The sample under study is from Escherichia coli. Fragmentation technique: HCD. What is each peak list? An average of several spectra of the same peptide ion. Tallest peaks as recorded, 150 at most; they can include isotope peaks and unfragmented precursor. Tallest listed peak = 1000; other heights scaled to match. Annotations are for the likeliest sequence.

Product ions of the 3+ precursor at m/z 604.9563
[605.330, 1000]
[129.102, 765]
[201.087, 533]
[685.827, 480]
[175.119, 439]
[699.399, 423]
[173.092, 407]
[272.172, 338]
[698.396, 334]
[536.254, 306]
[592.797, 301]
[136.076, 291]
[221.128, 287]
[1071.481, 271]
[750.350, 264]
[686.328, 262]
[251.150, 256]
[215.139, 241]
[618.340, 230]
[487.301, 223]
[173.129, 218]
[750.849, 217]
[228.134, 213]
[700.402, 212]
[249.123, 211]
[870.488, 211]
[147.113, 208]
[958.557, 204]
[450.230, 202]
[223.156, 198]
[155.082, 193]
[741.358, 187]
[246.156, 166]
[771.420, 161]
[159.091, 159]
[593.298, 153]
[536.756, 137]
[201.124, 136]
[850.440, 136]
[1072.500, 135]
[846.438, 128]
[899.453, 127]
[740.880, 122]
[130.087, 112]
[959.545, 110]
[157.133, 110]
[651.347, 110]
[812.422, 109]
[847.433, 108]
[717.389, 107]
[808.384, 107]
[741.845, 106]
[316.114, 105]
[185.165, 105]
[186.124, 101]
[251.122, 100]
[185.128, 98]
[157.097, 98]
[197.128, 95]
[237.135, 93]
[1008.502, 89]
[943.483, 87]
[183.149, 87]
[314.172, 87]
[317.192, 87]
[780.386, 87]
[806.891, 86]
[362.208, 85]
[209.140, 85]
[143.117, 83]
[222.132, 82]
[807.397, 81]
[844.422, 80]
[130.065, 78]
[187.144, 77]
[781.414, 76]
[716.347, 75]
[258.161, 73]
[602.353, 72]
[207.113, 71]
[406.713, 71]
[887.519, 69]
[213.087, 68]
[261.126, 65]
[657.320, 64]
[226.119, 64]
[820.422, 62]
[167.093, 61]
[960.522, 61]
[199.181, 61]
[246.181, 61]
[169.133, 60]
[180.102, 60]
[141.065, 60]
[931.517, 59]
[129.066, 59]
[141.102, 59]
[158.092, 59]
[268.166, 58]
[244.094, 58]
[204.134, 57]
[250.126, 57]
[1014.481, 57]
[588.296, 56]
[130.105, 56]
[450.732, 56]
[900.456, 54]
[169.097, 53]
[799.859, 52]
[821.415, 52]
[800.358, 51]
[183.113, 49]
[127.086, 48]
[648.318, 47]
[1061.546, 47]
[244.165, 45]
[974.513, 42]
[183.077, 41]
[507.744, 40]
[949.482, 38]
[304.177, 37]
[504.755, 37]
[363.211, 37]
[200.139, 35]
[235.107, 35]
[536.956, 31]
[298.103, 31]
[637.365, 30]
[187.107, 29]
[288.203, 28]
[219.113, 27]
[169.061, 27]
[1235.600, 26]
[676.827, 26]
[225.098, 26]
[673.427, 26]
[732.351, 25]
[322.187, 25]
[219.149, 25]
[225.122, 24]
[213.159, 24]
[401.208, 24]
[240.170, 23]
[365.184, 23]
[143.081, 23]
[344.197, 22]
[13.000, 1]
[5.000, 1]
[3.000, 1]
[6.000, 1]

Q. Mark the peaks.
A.
175.12: y1
246.16: y2
317.19: y3
487.30: y5
618.34: y6
812.42: y7
406.71: y7^2
899.45: y8
450.23: y8^2
1014.48: y9
507.74: y9^2
536.25: y10^2
592.80: y11^2
657.32: y12^2
685.83: y13^2
750.35: y14^2
806.89: y15^2
201.09: b2
314.17: b3
158.09: y1-NH3
648.32: y12-H2O^2
676.83: y13-H2O^2
183.08: b2-H2O
173.09: a2
298.10: internal EGE-H2O
316.11: internal EGE
450.73: y8^2 M+1
536.76: y10^2 M+1
593.30: y11^2 M+1
686.33: y13^2 M+1
750.85: y14^2 M+1
807.40: y15^2 M+1
900.46: y8 M+1

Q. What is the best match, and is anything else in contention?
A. AEIEGEIGDSH[Carbamidomethyl]MGLAAR
Confidence: 0.95
Other candidates: AEIEGEIGDSHM[Carbamidomethyl]GLAAR [0.05]